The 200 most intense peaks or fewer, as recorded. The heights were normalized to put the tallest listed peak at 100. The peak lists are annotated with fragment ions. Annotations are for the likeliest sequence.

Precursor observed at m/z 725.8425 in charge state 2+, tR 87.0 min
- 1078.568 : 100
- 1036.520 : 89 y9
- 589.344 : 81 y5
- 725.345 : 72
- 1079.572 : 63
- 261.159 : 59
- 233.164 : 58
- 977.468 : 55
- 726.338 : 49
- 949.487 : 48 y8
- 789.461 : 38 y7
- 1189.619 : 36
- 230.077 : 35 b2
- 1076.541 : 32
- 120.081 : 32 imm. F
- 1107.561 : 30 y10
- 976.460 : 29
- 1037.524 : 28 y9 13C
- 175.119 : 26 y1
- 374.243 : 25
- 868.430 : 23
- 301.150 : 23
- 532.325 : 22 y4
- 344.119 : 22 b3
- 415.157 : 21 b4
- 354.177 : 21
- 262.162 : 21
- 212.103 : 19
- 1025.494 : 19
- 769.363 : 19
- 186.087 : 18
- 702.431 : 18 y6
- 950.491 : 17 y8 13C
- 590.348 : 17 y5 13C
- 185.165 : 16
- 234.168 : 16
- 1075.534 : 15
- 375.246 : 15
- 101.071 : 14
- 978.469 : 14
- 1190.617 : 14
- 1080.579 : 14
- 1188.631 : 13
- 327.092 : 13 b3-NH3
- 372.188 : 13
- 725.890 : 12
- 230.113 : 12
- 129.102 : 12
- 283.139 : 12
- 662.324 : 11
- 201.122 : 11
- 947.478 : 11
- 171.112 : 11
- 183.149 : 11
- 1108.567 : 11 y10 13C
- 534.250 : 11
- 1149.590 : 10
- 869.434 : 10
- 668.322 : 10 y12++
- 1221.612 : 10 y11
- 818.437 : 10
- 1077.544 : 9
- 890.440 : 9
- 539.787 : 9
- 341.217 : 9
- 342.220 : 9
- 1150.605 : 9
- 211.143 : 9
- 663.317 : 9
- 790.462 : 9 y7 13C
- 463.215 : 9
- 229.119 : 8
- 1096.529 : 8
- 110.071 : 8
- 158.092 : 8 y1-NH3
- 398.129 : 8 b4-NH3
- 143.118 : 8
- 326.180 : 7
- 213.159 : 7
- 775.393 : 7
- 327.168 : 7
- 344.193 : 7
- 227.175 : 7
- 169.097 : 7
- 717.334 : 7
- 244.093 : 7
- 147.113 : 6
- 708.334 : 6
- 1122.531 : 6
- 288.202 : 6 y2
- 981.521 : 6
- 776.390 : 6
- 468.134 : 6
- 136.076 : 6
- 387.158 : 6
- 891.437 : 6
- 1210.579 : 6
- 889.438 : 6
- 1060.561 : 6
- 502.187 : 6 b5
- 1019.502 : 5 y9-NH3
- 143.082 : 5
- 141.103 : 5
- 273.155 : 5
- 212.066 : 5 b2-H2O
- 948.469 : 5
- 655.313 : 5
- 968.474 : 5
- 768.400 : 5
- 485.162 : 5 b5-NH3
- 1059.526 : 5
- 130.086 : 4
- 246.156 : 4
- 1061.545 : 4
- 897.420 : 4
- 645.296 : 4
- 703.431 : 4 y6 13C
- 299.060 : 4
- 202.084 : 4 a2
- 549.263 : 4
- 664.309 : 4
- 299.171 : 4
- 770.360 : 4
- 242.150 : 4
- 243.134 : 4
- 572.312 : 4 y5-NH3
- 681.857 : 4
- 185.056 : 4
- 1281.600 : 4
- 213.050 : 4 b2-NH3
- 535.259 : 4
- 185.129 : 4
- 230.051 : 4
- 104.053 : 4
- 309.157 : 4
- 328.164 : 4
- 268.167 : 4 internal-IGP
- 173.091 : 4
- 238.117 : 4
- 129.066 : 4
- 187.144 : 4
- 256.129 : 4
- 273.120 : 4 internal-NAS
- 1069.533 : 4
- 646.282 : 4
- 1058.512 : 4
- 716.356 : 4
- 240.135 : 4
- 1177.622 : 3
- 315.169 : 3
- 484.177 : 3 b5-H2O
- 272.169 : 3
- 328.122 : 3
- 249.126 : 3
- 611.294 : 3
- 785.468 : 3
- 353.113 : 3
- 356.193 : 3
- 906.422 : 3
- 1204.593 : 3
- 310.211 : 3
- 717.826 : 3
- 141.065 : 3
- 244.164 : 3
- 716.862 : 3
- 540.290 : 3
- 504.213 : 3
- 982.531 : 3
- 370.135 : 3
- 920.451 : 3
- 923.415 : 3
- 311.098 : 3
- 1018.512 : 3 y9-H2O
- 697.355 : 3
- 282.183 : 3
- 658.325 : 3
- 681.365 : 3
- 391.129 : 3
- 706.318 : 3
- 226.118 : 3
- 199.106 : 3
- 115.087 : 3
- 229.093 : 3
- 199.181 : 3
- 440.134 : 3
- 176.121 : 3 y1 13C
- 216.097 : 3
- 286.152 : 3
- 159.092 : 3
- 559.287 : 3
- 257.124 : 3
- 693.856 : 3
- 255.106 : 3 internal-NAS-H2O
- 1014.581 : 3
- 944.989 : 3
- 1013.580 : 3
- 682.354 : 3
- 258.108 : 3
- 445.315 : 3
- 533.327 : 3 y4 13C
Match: DNNASC[Carbamidomethyl]SIGPFIR, 99%
Molecular formula: C60H95N19O21S
Matched intensity: 29%
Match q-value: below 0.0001
Order not shown by the fragments: P10-F11
Further peaks fit a co-eluting peptide: FILVSNIQASDGGK (2+), giving 147.113 y1; 261.159 b2; 374.243 b3; 463.215 y5; 534.250 y6; 775.393 y8; 889.438 y9; 1075.534 y11; 1188.631 b11

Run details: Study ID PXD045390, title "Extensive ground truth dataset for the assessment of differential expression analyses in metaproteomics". Proteolysis: trypsin. Data were collected with HCD fragmentation on Orbitrap Exploris 480.